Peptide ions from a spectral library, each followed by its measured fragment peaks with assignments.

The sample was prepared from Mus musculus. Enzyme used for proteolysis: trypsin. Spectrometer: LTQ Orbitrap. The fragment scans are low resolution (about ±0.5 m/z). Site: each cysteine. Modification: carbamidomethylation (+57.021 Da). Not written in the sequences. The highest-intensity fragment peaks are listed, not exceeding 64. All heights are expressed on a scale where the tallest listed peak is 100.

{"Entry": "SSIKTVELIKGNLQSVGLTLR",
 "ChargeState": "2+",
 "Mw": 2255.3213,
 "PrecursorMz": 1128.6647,
 "masses": [389.38, 517.38, 553.55, 559.49, 560.36, 571.44, 598.35, 658.34, 684.48, 711.40, 727.56, 745.42, 746.65, 841.65, 856.70, 858.52, 859.58, 873.52, 874.72, 921.25, 935.60, 943.86, 953.58, 954.63, 971.61, 972.76, 976.81, 985.36, 986.66, 1099.67, 1100.66, 1101.68, 1102.76, 1110.91, 1111.73, 1114.09, 1139.66, 1140.61, 1157.68, 1158.68, 1159.76, 1268.79, 1269.92, 1270.81, 1285.78, 1286.79, 1288.02, 1383.79, 1384.99, 1398.85, 1399.86, 1400.86, 1511.90, 1512.94, 1514.06, 1640.95, 1641.96, 1642.88, 1698.00, 1698.97, 1739.92, 1740.90, 1840.99, 1842.28],
 "heights": [3, 3, 3, 10, 4, 4, 3, 3, 14, 4, 4, 17, 5, 3, 4, 7, 4, 12, 4, 4, 4, 3, 9, 4, 28, 12, 4, 10, 7, 13, 26, 12, 6, 7, 9, 3, 3, 7, 100, 54, 11, 4, 4, 4, 57, 33, 7, 6, 6, 23, 16, 8, 19, 16, 4, 18, 16, 6, 9, 7, 7, 7, 5, 4],
 "ion": ["y3", "b5", "", "y5", "y5 13C", "", "b6-H2O", "y6", "", "", "", "y7 or b7", "", "", "", "b8", "b8 13C", "y8", "", "y17^2", "", "", "b9-H2O", "", "b9", "b9 13C", "", "y18^2 or b19^2", "y9", "b10", "y10", "y10 13C", "", "", "", "", "", "y11-NH3", "y11", "y11 13C", "", "y12-NH3", "y12-NH3 13C", "b12", "y12", "y12 13C", "", "b13", "", "y13", "y13 13C", "", "y14 or b14", "", "", "y15", "y15 13C", "", "b16", "b16 13C", "y16", "y16 13C", "y17", ""]}
How sure: 99%

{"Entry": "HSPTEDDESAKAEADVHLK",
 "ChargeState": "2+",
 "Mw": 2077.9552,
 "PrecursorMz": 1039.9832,
 "masses": [350.21, 397.10, 496.32, 497.48, 611.41, 649.30, 667.33, 682.49, 764.31, 782.26, 811.44, 854.87, 855.74, 864.27, 882.48, 883.53, 893.18, 901.88, 910.60, 911.35, 919.11, 928.17, 929.41, 937.13, 944.26, 949.37, 953.14, 958.16, 962.79, 967.13, 971.73, 975.86, 976.99, 1010.50, 1011.65, 1013.53, 1015.95, 1020.39, 1022.21, 1023.49, 1069.59, 1168.59, 1169.53, 1198.62, 1250.52, 1279.75, 1297.68, 1298.67, 1359.51, 1397.64, 1412.73, 1413.69, 1446.74, 1527.62, 1565.51, 1566.70, 1583.55, 1584.51, 1595.53, 1664.60, 1682.73, 1683.86, 1854.73, 1855.74],
 "heights": [4, 4, 17, 5, 4, 6, 8, 8, 9, 10, 8, 7, 6, 5, 17, 8, 5, 19, 17, 9, 16, 100, 5, 5, 6, 4, 5, 53, 12, 59, 33, 11, 6, 7, 7, 6, 5, 4, 75, 9, 4, 9, 4, 5, 6, 5, 20, 6, 4, 4, 16, 14, 4, 9, 10, 4, 20, 10, 4, 4, 9, 7, 14, 10],
 "ion": ["", "y3", "y4", "y4 13C", "y5", "", "b6", "y6", "b7-H2O", "b7", "y7", "", "", "", "y8", "y8 13C", "b8-H2O", "", "b17^2", "b8", "y17-H2O^2", "y17^2", "", "", "", "", "", "b18-H2O^2", "", "b18^2", "y18^2", "", "", "y9", "", "", "", "", "", "", "b10", "y11", "", "", "b12-H2O", "y12-H2O", "y12", "y12 13C", "", "b13", "y13", "y13 13C", "", "y14", "b15-H2O", "", "b15", "b15 13C", "", "b16-H2O", "b16", "b16 13C", "y17", "y17 13C"]}
How sure: 99%

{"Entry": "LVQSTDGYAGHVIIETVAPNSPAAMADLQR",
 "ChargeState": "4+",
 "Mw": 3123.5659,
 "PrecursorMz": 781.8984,
 "masses": [416.30, 486.50, 487.26, 521.40, 531.37, 602.40, 615.25, 627.21, 636.09, 662.68, 671.49, 672.13, 712.64, 715.67, 718.77, 720.03, 720.86, 722.45, 724.79, 727.91, 729.70, 733.44, 736.67, 738.72, 740.49, 741.66, 743.07, 746.47, 747.26, 748.49, 749.17, 749.98, 754.78, 755.96, 757.82, 762.46, 763.44, 764.55, 768.66, 804.56, 813.40, 822.32, 828.44, 834.24, 836.53, 843.20, 860.67, 869.51, 870.22, 875.55, 883.30, 883.91, 892.61, 893.36, 910.26, 919.00, 919.92, 928.30, 972.57, 1059.47, 1077.24, 1152.52, 1270.71, 1341.81],
 "heights": [6, 7, 12, 11, 17, 26, 6, 25, 100, 9, 68, 13, 11, 7, 17, 6, 8, 6, 23, 11, 7, 21, 7, 7, 10, 6, 8, 17, 11, 9, 27, 6, 15, 7, 7, 8, 11, 13, 15, 13, 7, 10, 6, 35, 8, 22, 6, 10, 8, 9, 14, 69, 60, 17, 10, 22, 12, 71, 17, 8, 14, 7, 8, 6],
 "ion": ["y3", "", "", "", "y4", "y5", "", "", "y12^2", "", "b13^2 or y13^2", "", "", "", "", "", "y14^2", "", "", "b14^2", "", "y6", "", "", "", "", "", "", "", "", "", "", "y22^3", "", "", "y15-H2O^2", "", "", "", "y7", "", "", "", "b16-H2O^2", "", "b16^2", "", "", "", "y8", "", "", "y17^2 or b17^2", "", "", "b18-H2O^2", "", "b18^2", "y9", "y10", "b21^2", "", "y12", ""]}
How sure: 99%